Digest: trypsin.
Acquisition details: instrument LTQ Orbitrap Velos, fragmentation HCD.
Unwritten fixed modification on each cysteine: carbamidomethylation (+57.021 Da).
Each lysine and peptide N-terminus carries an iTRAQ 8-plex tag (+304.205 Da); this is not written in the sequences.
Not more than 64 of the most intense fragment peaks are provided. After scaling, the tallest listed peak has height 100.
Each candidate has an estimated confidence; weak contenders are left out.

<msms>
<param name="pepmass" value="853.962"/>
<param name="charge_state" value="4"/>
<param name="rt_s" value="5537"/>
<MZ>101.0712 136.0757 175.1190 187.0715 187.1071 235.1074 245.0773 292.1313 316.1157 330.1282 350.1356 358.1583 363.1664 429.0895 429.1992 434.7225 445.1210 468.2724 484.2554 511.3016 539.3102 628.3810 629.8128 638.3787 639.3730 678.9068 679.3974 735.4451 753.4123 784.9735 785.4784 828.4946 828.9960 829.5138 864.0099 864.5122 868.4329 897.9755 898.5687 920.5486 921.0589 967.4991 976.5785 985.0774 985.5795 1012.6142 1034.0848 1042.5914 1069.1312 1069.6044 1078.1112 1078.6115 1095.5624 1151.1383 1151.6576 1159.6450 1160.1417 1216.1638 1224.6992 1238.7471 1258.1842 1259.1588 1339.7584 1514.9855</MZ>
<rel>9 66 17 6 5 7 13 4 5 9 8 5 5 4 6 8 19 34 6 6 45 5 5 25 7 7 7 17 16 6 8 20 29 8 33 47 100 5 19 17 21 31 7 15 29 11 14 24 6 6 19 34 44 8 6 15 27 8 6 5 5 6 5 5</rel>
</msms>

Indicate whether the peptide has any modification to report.
No.

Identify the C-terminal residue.
It is arginine (R).

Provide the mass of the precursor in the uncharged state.
M = (m/z − 1.00728) × 4 = 3411.819 Da.

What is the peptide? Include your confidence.
YAVDDVQYADEIASVLTSRNPSVLLTLR (almost certain)

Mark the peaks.
101.0712 → imm Q
136.0757 → imm Y
175.1190 → y1
187.0715 → int AD
187.1071 → int SV
235.1074 → int YA
245.0773 → int DE
292.1313 → int QY
316.1157 → int ADE
330.1282 → int VDD
350.1356 → int YAD
358.1583 → int DEI
363.1664 → int QYA
429.1992 → int VDDV
468.2724 → b1
539.3102 → b2
628.3810 → y11++
638.3787 → b3
639.3730 → b3 isotope
678.9068 → y12++
679.3974 → y12++ isotope
735.4451 → y13++
753.4123 → b4
784.9735 → y14++
785.4784 → y14++ isotope
828.4946 → y15++
828.9960 → y15++ isotope
864.0099 → y16++
864.5122 → y16++ isotope
868.4329 → b5
898.5687 → y8
920.5486 → y17++
921.0589 → y17++ isotope
967.4991 → b6
976.5785 → y18-NH3++
985.0774 → y18++
985.5795 → y18++ isotope
1012.6142 → y9
1034.0848 → y19-NH3++
1042.5914 → y19++
1069.6044 → y20-NH3++
1078.1112 → y20++
1078.6115 → y20++ isotope
1095.5624 → b7
1151.1383 → y21-NH3++
1151.6576 → y21-NH3++ isotope
1159.6450 → y21++
1160.1417 → y21++ isotope
1238.7471 → y11-NH3
1339.7584 → y12-NH3

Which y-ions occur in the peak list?
y1, y8, y9, y11, y12, y13, y14, y15, y16, y17, y18, y19, y20 and y21.

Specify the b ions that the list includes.
b1, b2, b3, b4, b5, b6 and b7.

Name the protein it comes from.
Xaa-Pro dipeptidase (Pepd, Q5I0D7, Rattus norvegicus), residues 121 to 148.

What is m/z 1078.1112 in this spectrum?
m/z 1078.1112 is due to y20++, that is, the last 20 residues (ADEIASVLTSRNPSVLLTLR), charge 2+.